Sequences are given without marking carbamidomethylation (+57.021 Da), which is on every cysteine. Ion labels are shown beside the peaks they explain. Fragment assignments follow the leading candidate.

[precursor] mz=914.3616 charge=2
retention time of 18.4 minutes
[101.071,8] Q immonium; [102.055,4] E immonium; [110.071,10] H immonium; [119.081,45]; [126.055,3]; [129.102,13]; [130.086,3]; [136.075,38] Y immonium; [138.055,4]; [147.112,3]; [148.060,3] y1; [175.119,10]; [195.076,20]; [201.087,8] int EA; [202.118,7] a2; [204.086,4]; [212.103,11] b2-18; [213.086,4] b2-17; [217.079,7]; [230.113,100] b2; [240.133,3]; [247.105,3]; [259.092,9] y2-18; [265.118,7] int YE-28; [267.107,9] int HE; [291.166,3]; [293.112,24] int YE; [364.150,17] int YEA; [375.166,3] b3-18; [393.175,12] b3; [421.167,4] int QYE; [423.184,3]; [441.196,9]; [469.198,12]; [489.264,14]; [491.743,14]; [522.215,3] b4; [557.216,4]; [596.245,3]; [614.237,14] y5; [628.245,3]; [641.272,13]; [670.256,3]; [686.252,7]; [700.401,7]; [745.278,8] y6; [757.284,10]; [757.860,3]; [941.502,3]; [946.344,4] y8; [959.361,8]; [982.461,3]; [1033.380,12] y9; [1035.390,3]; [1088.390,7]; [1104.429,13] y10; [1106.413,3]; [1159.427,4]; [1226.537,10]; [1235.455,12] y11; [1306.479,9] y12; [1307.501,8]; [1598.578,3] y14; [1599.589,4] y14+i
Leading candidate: TQYEAMASSNMHEAEE (prob. 0.99)
Elemental formula: C73H110N20O31S2
Monoisotopic mass: 1826.7087 Da
Matched intensity: 56%
Cleavages seen: 10 of 15
From protein: Glial fibrillary acidic protein (GFAP, P14136)
Protein positions: 240-255
Protein's organism: Homo sapiens

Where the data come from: In terms of species, the sample is from Homo sapiens. Fragmented by HCD.